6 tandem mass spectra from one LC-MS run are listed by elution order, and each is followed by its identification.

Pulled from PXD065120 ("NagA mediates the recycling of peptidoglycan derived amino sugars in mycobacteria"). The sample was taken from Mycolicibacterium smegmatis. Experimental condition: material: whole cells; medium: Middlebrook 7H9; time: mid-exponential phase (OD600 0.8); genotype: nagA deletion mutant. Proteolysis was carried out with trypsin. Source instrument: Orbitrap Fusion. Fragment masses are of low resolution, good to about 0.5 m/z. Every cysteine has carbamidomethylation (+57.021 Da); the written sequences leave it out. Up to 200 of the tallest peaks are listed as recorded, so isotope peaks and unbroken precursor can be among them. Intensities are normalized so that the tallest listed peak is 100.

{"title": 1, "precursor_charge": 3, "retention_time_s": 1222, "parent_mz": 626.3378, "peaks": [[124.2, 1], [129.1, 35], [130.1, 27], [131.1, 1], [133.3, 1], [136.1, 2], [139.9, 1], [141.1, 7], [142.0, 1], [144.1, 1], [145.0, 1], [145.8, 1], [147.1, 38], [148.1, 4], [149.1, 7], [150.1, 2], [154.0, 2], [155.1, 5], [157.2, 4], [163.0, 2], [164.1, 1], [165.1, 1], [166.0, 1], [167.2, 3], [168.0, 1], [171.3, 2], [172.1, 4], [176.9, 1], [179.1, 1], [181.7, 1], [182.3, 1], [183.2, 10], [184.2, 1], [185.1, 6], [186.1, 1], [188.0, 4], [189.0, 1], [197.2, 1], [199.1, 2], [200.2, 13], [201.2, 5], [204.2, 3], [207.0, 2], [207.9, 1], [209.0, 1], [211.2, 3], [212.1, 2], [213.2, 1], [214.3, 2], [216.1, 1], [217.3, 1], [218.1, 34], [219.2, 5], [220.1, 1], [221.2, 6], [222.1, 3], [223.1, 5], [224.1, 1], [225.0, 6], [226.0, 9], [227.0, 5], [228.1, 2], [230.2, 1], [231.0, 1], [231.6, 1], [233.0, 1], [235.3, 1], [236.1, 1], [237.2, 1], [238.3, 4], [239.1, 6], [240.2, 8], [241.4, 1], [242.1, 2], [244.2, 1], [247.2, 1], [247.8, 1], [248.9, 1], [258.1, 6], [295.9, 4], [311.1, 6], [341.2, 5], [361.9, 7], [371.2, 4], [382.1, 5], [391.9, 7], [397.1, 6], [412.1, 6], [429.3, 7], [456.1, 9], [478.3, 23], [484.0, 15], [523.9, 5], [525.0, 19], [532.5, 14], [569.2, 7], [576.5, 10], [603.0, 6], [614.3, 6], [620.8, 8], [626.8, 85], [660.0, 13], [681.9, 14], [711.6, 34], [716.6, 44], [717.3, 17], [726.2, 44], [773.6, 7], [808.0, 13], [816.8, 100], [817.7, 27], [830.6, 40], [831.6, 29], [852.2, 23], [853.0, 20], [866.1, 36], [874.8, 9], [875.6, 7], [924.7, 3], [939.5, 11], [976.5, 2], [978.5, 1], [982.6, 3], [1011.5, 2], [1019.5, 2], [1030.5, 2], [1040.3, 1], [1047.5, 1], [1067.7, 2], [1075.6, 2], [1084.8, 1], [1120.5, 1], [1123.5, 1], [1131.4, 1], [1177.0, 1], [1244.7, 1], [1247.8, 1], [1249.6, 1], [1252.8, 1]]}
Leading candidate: LADRHEAGGRPTTSPIAK 99%
PTMs: none | Precursor error: +0.0 ppm
Fragment assignments: 147.1 [y1], 218.1 [y2], 717.3 [y7], 711.6 [y14^2], 185.1 [b2], 456.1 [b4], 532.5 [b10^2], 681.9 [b13^2], 484.0 [b14^3], 830.6 [b16^2], 866.1 [b17^2], 129.1 [y1-H2O], 200.2 [y2-H2O], 167.2 [b2-H2O], 716.6 [b14-H2O^2], 157.2 [a2]

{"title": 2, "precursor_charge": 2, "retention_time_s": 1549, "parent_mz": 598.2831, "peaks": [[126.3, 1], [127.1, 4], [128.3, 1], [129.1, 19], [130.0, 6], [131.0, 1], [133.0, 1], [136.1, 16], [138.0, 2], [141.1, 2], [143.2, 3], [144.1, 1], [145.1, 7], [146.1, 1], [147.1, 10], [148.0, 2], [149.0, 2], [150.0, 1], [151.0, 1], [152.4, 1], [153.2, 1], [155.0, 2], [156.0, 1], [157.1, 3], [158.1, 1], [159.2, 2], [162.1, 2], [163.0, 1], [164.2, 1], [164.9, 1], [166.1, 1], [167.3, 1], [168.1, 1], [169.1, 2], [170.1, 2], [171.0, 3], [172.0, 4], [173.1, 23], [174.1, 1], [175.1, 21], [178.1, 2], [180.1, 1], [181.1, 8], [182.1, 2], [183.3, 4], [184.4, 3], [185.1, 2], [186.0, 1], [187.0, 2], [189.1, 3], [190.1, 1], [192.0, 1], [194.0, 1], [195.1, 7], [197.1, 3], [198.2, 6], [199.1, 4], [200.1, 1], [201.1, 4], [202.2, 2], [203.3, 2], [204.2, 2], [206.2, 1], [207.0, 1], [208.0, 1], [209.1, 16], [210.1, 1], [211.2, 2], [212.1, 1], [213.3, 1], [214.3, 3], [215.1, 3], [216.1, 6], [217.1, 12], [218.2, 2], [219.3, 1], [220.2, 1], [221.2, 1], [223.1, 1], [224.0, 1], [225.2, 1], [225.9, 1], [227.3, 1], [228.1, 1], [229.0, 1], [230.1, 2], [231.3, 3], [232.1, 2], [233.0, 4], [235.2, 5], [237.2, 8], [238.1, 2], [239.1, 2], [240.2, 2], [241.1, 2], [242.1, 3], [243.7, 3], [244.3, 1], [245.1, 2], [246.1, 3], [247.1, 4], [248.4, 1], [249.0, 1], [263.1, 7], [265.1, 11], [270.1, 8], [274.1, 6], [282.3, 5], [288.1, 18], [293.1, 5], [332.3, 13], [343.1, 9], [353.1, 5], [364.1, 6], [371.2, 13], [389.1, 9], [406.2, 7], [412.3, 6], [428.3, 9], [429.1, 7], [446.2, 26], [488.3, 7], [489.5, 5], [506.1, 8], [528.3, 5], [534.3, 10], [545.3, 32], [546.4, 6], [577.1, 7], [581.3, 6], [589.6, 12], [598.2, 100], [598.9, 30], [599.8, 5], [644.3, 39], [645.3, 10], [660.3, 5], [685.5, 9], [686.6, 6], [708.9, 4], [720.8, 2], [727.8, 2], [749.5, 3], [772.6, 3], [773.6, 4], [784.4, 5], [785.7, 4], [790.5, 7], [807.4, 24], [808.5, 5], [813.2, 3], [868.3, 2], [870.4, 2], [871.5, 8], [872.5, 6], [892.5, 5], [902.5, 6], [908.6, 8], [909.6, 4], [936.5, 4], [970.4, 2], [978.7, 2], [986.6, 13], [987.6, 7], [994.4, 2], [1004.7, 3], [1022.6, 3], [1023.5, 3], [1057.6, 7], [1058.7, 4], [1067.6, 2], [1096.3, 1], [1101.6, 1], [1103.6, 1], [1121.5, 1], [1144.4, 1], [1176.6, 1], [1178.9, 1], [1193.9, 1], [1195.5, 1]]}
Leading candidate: DGDTYVVNGQK 99%
PTMs: none | Precursor error: -0.0 ppm | Organism: Mycolicibacterium smegmatis
Fragment assignments: 147.1 [y1], 332.3 [y3], 446.2 [y4], 545.3 [y5], 644.3 [y6], 807.4 [y7], 908.6 [y8], 1023.5 [y9], 173.1 [b2], 288.1 [b3], 389.1 [b4], 129.1 [y1-H2O], 428.3 [y4-H2O], 528.3 [y5-NH3], 155.0 [b2-H2O], 270.1 [b3-H2O], 371.2 [b4-H2O], 534.3 [b5-H2O], 145.1 [a2], 589.6 [parent-H2O^2], 136.1 [imm. Y], 546.4 [y5 iso1], 645.3 [y6 iso1], 808.5 [y7 iso1], 909.6 [y8 iso1]

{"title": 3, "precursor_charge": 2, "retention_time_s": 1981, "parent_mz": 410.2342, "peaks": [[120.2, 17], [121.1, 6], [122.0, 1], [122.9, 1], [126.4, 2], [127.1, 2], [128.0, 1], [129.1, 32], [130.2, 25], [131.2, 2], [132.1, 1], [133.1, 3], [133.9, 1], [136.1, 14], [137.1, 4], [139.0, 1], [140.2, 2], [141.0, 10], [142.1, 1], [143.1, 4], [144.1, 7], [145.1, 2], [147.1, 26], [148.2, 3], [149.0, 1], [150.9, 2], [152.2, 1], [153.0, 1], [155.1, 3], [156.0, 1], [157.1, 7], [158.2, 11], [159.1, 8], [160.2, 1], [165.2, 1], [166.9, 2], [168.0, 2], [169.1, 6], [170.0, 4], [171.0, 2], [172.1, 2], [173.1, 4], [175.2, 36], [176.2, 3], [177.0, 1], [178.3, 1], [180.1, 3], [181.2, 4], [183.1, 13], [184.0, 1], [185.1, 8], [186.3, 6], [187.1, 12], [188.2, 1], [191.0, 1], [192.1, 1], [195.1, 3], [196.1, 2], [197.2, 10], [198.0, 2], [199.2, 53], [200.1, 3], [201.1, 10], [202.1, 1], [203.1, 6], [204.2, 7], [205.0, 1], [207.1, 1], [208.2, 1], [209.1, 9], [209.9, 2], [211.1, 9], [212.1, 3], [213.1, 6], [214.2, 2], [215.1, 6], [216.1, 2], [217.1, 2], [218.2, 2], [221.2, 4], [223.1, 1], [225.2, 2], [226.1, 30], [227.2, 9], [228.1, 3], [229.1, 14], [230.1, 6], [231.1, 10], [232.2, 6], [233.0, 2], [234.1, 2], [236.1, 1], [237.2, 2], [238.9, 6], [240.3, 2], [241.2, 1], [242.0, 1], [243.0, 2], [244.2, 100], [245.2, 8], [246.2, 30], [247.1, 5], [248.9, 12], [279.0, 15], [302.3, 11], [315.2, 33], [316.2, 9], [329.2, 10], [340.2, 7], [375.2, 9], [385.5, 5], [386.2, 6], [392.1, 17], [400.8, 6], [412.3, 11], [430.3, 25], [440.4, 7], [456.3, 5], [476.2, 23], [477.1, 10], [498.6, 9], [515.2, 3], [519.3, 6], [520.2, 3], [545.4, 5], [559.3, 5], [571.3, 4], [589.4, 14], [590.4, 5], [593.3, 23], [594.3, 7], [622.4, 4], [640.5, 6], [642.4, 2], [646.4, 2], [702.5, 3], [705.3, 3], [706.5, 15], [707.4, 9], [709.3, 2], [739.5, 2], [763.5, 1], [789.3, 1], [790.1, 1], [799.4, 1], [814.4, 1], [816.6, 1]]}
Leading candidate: LLYDAPK 99%
PTMs: none | Precursor error: +0.1 ppm | Organism: Mycolicibacterium smegmatis
Fragment assignments: 147.1 [y1], 244.2 [y2], 315.2 [y3], 430.3 [y4], 593.3 [y5], 706.5 [y6], 129.1 [y1-H2O], 226.1 [y2-H2O], 412.3 [y4-H2O], 209.1 [b2-H2O], 199.2 [a2], 136.1 [imm. Y], 594.3 [y5 iso1], 707.4 [y6 iso1]

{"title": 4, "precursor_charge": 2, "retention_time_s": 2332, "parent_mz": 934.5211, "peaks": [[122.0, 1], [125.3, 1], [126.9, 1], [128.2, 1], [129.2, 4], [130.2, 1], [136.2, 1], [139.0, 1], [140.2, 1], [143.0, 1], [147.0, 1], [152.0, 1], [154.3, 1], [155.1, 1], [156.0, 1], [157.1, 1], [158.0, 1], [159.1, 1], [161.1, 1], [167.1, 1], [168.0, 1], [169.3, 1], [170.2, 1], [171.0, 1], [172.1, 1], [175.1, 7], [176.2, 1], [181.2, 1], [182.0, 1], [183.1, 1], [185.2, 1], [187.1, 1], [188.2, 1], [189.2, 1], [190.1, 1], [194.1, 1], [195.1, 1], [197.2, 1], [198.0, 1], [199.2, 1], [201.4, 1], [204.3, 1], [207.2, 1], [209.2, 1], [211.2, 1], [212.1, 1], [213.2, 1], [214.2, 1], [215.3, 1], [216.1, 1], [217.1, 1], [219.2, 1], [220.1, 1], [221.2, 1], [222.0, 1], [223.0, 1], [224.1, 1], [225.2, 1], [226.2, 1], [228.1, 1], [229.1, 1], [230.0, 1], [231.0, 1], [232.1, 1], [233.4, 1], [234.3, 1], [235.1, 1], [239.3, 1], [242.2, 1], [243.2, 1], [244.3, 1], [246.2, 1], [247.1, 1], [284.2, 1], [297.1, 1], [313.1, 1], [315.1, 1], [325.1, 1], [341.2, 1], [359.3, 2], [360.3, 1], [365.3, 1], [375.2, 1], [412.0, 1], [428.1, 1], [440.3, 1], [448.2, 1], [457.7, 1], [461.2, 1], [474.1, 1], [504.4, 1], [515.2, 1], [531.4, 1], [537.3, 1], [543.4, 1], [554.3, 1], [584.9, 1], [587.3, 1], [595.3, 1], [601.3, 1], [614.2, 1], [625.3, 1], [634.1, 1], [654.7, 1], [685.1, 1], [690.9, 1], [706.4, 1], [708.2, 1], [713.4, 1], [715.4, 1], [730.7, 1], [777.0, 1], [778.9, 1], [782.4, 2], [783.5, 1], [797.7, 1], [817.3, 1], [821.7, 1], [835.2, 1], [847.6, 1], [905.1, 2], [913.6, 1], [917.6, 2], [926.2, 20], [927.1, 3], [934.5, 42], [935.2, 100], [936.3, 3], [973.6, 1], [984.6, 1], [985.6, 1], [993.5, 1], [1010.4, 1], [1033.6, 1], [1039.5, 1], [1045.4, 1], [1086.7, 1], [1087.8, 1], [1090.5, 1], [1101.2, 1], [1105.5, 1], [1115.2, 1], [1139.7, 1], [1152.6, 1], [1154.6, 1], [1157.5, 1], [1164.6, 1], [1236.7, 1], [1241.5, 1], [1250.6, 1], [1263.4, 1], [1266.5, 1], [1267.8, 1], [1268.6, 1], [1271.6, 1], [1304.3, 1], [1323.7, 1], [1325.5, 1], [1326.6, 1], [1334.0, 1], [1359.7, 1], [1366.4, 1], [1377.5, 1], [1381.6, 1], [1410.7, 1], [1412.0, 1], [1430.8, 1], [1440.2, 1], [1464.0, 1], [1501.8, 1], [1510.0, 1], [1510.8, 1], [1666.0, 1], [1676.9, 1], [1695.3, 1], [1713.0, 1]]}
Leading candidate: RLVANVEGGNKELEALR 99%
PTMs: none | Precursor error: +0.0 ppm | Organism: Mycolicibacterium smegmatis
Fragment assignments: 175.1 [y1], 359.3 [y3], 601.3 [y5], 1086.7 [y10], 440.3 [b4], 554.3 [b5], 782.4 [b7], 1010.4 [b10], 1267.8 [b12], 157.1 [y1-H2O], 158.0 [y1-NH3], 713.4 [y6-NH3], 537.3 [b5-NH3], 993.5 [b10-NH3], 129.2 [a1], 360.3 [y3 iso1], 783.5 [b7 iso1], 1087.8 [y10 iso1], 1268.6 [b12 iso1]

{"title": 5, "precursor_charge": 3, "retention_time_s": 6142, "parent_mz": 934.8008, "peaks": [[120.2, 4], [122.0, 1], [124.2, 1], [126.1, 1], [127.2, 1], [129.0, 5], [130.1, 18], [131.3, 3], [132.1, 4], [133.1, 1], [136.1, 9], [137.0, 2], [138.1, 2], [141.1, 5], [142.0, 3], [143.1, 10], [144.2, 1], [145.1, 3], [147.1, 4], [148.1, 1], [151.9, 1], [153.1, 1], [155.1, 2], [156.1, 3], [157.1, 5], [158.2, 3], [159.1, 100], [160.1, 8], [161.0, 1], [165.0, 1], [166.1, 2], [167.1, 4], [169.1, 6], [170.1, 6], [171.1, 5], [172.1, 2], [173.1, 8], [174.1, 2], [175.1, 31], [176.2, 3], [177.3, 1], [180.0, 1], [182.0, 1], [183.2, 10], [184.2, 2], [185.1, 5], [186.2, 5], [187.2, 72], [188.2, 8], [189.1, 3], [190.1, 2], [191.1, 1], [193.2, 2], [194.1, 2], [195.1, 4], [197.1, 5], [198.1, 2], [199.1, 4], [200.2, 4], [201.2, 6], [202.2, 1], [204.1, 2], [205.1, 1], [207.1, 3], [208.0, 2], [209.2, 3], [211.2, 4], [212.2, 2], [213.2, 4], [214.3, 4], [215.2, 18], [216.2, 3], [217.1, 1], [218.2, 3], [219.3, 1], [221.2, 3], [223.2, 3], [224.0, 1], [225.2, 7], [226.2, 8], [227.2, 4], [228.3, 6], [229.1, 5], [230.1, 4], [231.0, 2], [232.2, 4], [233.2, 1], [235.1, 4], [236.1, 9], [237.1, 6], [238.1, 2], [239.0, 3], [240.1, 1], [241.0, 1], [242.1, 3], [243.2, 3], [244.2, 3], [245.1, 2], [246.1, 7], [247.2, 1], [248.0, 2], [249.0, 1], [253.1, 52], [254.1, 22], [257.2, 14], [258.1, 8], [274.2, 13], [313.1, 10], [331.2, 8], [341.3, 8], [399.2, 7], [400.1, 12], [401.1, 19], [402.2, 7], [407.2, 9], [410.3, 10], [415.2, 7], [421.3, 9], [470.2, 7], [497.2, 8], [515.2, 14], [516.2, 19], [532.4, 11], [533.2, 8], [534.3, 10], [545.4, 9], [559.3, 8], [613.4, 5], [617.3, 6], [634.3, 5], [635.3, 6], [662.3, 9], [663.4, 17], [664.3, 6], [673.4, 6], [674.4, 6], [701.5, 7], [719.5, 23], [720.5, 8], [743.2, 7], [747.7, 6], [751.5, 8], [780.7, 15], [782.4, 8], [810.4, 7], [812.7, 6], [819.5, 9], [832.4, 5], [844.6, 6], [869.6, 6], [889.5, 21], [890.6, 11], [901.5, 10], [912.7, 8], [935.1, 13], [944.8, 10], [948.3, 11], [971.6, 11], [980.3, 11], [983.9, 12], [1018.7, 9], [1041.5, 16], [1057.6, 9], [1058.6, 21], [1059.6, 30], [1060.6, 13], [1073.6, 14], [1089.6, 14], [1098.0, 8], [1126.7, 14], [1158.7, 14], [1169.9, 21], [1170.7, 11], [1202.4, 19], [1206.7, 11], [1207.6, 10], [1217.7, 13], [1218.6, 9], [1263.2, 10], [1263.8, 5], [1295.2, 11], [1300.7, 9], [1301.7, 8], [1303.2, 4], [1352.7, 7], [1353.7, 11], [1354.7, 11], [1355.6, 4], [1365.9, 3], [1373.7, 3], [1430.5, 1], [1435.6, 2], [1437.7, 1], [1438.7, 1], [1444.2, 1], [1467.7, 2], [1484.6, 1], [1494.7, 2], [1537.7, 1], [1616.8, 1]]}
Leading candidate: TLWSGLDAASLEGHM[Oxidation]QAEGLGQLFVR 99%
PTMs: oxidation on M15 | Precursor error: -0.0 ppm
Fragment assignments: 175.1 [y1], 274.2 [y2], 421.3 [y3], 534.3 [y4], 662.3 [y5], 719.5 [y6], 832.4 [y7], 889.5 [y8], 1018.7 [y9], 1089.6 [y10], 1217.7 [y11], 751.5 [y13^2], 944.8 [y17^2], 980.3 [y18^2], 215.2 [b2], 401.1 [b3], 157.1 [y1-H2O], 257.2 [y2-NH3], 197.1 [b2-H2O], 470.2 [b4-H2O], 187.2 [a2], 545.4 [y10^2 or b5], 159.1 [imm. W], 402.2 [b3 iso1], 720.5 [y6 iso1], 890.6 [y8 iso1], 1218.6 [y11 iso1]

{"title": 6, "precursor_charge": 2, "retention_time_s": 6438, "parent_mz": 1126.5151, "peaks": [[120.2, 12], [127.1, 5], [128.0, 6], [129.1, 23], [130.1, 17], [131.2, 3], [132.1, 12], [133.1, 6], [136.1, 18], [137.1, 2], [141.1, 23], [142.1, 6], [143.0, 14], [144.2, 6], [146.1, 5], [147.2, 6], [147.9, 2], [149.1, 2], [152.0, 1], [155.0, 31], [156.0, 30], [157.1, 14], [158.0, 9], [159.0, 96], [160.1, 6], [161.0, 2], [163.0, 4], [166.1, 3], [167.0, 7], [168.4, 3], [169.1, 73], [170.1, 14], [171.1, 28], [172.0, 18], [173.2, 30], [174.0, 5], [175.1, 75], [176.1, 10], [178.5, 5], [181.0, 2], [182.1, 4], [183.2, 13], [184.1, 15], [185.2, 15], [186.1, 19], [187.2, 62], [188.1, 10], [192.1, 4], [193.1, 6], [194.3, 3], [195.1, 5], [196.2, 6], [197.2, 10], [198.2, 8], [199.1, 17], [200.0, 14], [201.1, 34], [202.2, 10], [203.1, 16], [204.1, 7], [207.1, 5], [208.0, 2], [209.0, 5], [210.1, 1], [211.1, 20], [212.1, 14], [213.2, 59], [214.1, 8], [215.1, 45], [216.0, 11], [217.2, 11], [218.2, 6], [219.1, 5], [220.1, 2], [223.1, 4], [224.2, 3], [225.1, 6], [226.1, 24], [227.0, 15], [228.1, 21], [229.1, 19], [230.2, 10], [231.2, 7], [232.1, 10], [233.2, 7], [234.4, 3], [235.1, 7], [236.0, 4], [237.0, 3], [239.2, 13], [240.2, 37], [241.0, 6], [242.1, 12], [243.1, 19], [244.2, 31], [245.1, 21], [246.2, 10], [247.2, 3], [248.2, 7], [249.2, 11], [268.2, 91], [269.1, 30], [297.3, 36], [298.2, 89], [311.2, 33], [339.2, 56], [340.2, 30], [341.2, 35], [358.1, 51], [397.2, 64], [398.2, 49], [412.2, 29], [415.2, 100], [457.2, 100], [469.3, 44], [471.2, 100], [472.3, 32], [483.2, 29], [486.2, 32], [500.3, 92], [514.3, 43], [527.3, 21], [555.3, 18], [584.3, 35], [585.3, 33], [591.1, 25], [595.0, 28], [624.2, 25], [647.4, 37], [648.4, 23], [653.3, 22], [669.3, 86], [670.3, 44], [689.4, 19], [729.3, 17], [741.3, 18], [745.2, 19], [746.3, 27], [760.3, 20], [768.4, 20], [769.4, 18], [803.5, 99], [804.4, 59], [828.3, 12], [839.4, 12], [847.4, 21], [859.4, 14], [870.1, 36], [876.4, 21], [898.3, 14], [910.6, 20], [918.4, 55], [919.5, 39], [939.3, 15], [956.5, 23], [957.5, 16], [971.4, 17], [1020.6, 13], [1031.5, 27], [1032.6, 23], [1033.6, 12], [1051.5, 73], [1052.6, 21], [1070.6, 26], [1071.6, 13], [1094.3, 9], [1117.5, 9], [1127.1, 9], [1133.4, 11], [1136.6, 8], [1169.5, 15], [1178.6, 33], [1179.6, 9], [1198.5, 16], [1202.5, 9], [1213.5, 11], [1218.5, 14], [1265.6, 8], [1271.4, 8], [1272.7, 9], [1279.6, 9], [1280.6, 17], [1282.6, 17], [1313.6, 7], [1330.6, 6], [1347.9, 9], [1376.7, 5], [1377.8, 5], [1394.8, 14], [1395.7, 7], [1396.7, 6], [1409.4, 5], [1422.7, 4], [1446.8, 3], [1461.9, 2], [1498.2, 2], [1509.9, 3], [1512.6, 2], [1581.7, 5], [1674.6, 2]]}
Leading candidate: NGWGVPGLSWM[Oxidation]PGEVPDPFGH 99%
PTMs: oxidation on M11 | Precursor error: -0.0 ppm | Organism: Mycolicibacterium smegmatis
Fragment assignments: 156.0 [y1], 213.2 [y2], 457.2 [y4], 669.3 [y6], 768.4 [y7], 1051.5 [y10], 1198.5 [y11], 870.1 [y16^2], 358.1 [b3], 415.2 [b4], 514.3 [b5], 195.1 [y2-H2O], 155.0 [b2-NH3], 341.2 [b3-NH3], 397.2 [b4-H2O], 1280.6 [b12-H2O], 486.2 [a5], 1117.5 [parent-H2O^2], 120.2 [imm. F], 159.0 [imm. W], 670.3 [y6 iso1], 1052.6 [y10 iso1]